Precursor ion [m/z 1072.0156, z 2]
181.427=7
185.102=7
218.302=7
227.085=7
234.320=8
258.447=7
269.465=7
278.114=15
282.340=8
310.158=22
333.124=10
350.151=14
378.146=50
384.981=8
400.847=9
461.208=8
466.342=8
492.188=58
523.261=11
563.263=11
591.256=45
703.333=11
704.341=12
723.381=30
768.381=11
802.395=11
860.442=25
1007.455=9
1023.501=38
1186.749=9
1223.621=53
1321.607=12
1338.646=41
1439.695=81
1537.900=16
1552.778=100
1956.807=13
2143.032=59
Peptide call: (+27.99)-WYNVLTDSLYHSLNFSR, 0.85; something unlisted, 0.15
Modified residues: formylation on the N-terminus | Monoisotopic mass: 2142.0171 Da | Precursor mass error: -0.2 ppm | Bond coverage: 11 of 16 | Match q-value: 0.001 | Protein: Nucleoporin NUP82 (NUP82, P40368) | Residues: 45-61 | Measured neutral mass: 2142.017 Da | Order not fixed by the main ion series: W1-Y2, S12-L13, N14-R17
Fragment assignments: 523.261 = y4+; 723.381 = y6+ +SL; 860.442 = y7+ +H; 1023.501 = y8+ +Y; 1223.621 = y10+ +SL; 1338.646 = y11+ +D; 1439.695 = y12+ +T; 1552.778 = y13+ +L; 378.146 = b2+ +(+27.99)-WY; 492.188 = b3+ +N; 591.256 = b4+ +V; 704.341 = b5+ +L; 1007.455 = b8+ +TDS; 768.381 = y13-NH3++; 350.151 = a2+; 563.263 = a4+; 2143.032 = p+; 278.114 = YN internal

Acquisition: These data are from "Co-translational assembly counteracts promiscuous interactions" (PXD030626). The sample analysed here came from Saccharomyces cerevisiae. Sample conditions: material: affinity pull-down eluate. Digested with trypsin. Which instrument? Orbitrap Fusion Lumos. Note that fragments of known charge are reported as if singly charged.